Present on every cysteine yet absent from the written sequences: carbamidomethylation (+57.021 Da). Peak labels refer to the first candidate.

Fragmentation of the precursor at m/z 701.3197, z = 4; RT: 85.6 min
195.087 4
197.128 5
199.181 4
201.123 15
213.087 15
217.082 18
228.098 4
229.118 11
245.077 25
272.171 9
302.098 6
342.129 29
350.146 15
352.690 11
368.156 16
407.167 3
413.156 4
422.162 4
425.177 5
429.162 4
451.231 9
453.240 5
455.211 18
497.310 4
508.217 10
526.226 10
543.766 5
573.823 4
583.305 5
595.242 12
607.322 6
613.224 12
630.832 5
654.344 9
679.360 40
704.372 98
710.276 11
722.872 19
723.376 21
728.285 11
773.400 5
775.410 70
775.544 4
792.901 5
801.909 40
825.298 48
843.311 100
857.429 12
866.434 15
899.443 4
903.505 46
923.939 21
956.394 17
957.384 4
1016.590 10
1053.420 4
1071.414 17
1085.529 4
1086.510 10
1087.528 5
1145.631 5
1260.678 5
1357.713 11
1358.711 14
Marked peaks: 195.087 -> internal HG; 201.123 -> internal DI-CO; 213.087 -> b2-H2O; 217.082 -> internal DE-CO; 229.118 -> internal DI; 245.077 -> internal DE; 302.098 -> internal DEG; 342.129 -> internal PDE; 350.146 -> b3-H2O; 352.690 -> y6++; 368.156 -> b3; 407.167 -> b4-H2O; 413.156 -> b8-H2O++; 422.162 -> b8++; 425.177 -> b4; 429.162 -> internal SPDE; 451.231 -> y3; 453.240 -> y12+++; 455.211 -> internal PDEI; 508.217 -> b5-H2O; 526.226 -> b5; 583.305 -> internal PDEIK; 595.242 -> b6-H2O; 607.322 -> y5; 630.832 -> y11++; 654.344 -> internal PDEIKA; 679.360 -> y12++; 704.372 -> y6; 710.276 -> b7-H2O; 722.872 -> y13++; 723.376 -> y13++ isotope; 728.285 -> b7; 773.400 -> y14++; 775.410 -> y7; 792.901 -> y15-H2O++; 801.909 -> y15++; 825.298 -> b8-H2O; 843.311 -> b8; 857.429 -> y16-H2O++; 866.434 -> y16++; 903.505 -> y8; 923.939 -> y17++; 956.394 -> b9; 1016.590 -> y9; 1053.420 -> b10-H2O; 1071.414 -> b10; 1086.510 -> y20-H2O++; 1145.631 -> y10; 1357.713 -> y12; 1358.711 -> y12 isotope
Match: ETHGTSDDIDEGTSPDEIKAPGVFER - near certain
Elemental formula: C117H180N32O48 | Share of listed intensity explained: 93% | Bond coverage: 19 of 25 | Residues whose order the peaks leave open: E1-H3, S6-D7, G22-V23, F24-R26

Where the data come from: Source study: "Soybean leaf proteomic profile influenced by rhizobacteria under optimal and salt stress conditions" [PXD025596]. The sample was taken from Glycine max. The sample: material: leaf; setting: growth chamber, vermiculite; time: 28 days after planting. The sample was digested using trypsin. Instrument: Q Exactive HF.